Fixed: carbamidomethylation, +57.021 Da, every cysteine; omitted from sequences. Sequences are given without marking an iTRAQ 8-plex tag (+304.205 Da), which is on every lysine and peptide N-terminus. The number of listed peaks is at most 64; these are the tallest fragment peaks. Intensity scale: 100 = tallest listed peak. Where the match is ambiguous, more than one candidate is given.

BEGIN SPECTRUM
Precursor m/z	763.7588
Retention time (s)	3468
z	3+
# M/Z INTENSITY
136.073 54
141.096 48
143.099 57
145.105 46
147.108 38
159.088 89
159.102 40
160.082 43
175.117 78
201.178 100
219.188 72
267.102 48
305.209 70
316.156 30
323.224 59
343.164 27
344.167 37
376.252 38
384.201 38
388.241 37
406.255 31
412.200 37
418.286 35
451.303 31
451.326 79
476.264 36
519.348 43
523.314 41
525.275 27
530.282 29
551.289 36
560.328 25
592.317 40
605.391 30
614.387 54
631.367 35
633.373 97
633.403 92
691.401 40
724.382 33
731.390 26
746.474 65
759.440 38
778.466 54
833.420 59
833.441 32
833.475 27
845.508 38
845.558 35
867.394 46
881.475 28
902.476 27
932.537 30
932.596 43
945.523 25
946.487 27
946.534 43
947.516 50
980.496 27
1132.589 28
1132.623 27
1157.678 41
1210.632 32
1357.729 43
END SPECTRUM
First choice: TLNLVSPGAWLSDLTLER, high
Elemental formula: C96[13C]7H169N26[15N]O31 | Theoretical neutral mass: 2288.2683 Da | Matched intensity: 17% | Backbone bonds with an ion: 9 of 17 | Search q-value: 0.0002 | Precursor neutral mass: 2288.255 Da | Order taken from the database: N3-L4, V5-S6, P7-A9, S12-D13, L14-E17
Fragment assignments:
y(1)	175.117
b(1)	406.255
b(2)	519.348
a(3)	605.391
y(5)	631.367
b(4)	746.474
y(7)	833.441
y(8)	946.534
y(9)	1132.589
b(9)	1157.678
y(12)	1357.729

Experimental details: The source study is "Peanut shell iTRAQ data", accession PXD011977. Taxon: Arachis hypogaea. Protein digestion was performed with trypsin. Mass spectrometer: TripleTOF 5600.